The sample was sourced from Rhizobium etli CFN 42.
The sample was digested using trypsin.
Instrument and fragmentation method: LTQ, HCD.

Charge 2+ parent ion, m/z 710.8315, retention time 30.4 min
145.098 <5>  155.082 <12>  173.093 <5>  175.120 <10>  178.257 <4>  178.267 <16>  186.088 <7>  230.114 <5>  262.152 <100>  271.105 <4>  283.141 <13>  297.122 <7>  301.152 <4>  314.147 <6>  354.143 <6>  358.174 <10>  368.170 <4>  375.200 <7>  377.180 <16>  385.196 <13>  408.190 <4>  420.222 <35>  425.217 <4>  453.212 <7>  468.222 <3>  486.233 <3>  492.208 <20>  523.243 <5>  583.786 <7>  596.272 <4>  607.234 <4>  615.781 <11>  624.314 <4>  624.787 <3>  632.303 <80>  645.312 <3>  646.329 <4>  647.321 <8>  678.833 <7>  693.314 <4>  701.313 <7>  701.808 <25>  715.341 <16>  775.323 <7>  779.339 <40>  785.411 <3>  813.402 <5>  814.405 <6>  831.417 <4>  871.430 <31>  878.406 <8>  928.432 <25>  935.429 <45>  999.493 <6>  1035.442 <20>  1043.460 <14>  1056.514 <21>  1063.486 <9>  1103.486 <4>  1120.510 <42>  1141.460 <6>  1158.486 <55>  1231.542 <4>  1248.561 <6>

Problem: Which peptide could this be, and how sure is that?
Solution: {"ATQGQGVM(+15.99)PDGTSR": "confident"}

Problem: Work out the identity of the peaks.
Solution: 262.152 y_2, 632.303 y_6, 935.429 y_9, 1120.510 y_11, 779.339 y_7, 420.222 y_4, 871.430 y_9-CH4SO, 1056.514 y_11-CH4SO, 715.341 y_7-CH4SO, 283.141 b_3-H2O, 155.082 b_2-H2O, 615.781 y_12-H2O^2+, 175.120 y_1, 358.174 b_4, 1063.486 y_10, 878.406 y_8, 678.833 p-CH4SO^2+, 186.088 internal-QG, 814.405 y_8-CH4SO, 314.147 internal-QGQ, 999.493 y_10-CH4SO, 1248.561 y_12, 523.243 y_10-H2O^2+, 230.114 internal-TQ, 173.093 b_2, 145.098 a_2, 624.314 b_7-H2O, 1231.542 y_12-NH3, 1103.486 y_11-NH3, 301.152 b_3, 624.787 y_12^2+, 468.222 y_9^2+, 486.233 b_5

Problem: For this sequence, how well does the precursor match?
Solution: Calc. m/z 710.8279, error +5.1 ppm.